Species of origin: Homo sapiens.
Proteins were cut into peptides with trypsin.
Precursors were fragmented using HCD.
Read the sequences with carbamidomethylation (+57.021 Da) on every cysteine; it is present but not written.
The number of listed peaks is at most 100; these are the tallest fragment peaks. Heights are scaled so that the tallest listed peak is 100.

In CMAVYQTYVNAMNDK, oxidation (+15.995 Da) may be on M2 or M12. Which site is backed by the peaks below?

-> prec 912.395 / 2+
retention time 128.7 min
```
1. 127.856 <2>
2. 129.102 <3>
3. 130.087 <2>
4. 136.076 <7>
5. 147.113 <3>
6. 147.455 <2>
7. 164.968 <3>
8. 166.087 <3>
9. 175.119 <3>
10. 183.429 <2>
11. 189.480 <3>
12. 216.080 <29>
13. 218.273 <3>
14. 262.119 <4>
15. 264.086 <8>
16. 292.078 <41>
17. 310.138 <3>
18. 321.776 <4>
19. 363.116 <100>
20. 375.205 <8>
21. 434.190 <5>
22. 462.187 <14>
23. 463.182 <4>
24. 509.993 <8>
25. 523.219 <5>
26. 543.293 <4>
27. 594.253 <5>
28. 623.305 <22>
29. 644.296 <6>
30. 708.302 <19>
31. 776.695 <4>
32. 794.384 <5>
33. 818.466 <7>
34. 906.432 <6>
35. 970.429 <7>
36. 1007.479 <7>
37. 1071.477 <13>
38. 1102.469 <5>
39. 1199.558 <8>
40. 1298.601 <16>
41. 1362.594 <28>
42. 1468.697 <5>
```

It sits on M12: CMAVYQTYVNAM[Oxidation]NDK. The assignment to M12 agrees with b2 at 292.078, b3 at 363.116 and y11 at 1362.594, while the assignment to M2 does not.

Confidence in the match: high, 99%
Annotated peaks:
| m/z | ion |
|---|---|
| 129.102 | y1-H2O |
| 130.087 | y1-NH3 |
| 136.076 | imm(Y) |
| 147.113 | y1 |
| 264.086 | a2 |
| 292.078 | b2 |
| 363.116 | b3 |
| 434.190 | a4 |
| 462.187 | b4 |
| 523.219 | y4 |
| 594.253 | y5 |
| 644.296 | y6-CH4SO |
| 708.302 | y6 |
| 906.432 | y8-CH4SO |
| 970.429 | y8 |
| 1007.479 | y9-CH4SO |
| 1071.477 | y9 |
| 1199.558 | y10 |
| 1298.601 | y11-CH4SO |
| 1362.594 | y11 |